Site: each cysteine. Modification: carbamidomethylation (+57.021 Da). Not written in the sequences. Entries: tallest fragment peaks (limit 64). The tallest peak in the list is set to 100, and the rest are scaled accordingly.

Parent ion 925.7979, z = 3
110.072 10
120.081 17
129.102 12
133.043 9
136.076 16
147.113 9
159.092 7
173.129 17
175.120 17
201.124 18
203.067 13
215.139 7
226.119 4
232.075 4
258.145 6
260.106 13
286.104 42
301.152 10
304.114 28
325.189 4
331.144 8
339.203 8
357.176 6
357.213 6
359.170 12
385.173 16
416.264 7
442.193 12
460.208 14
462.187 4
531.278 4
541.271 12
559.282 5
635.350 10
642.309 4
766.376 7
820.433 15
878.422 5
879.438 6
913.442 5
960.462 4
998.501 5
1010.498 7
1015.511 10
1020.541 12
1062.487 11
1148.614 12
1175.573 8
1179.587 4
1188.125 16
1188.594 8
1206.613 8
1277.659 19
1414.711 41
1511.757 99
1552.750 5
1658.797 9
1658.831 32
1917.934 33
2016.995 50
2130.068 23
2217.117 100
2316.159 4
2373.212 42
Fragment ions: {"175.120": "y1 +R", "416.264": "y3 +LQ", "820.433": "y6 +FQE", "1020.541": "y8 +SL", "1148.614": "y9 +Q", "1277.659": "y10 +E", "1414.711": "y11 +H", "1511.757": "y12 +P", "1658.831": "y13 +F", "879.438": "y14++ +V", "1917.934": "y15 +C", "2016.995": "y16 +V", "2130.068": "y17 +I", "2217.117": "y18 +S", "2316.159": "y19 +V", "2373.212": "y20 +G", "203.067": "b2 +SD", "304.114": "b3 +T", "460.208": "b5 +VG", "559.282": "b6 +V", "878.422": "b16++", "286.104": "b3-H2O", "385.173": "b4-H2O", "442.193": "b5-H2O", "541.271": "b6-H2O", "913.442": "b17-NH3++", "531.278": "a6", "173.129": "int. TV-CO", "201.124": "int. TV", "258.145": "int. TVG", "260.106": "int. VC", "357.213": "int. TVGV", "110.072": "Imm-H", "120.081": "Imm-F", "133.043": "Imm-C(cam)"}
Top candidate: SDTVGVSIVCVFPHEQSLFQELQR (0.99)
Elemental formula: C122H191N33O39S
Error: +0.8 ppm
Cleavages seen: 18 of 23
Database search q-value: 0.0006
Protein match: C3H1-type domain-containing protein (Tb11.46.0009, Q386W1)
Residues: 445-468
Organism: Trypanosoma brucei
Precursor neutral mass: 2774.372 Da

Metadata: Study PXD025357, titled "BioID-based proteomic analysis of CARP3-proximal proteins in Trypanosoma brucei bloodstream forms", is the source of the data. Species: Trypanosoma brucei. Recorded for this sample: material: cells; time: bloodstream form. Proteolytic enzyme: trypsin. The spectra were recorded on Q Exactive. Fragments with a clear isotope pattern were recalculated as singly charged ions.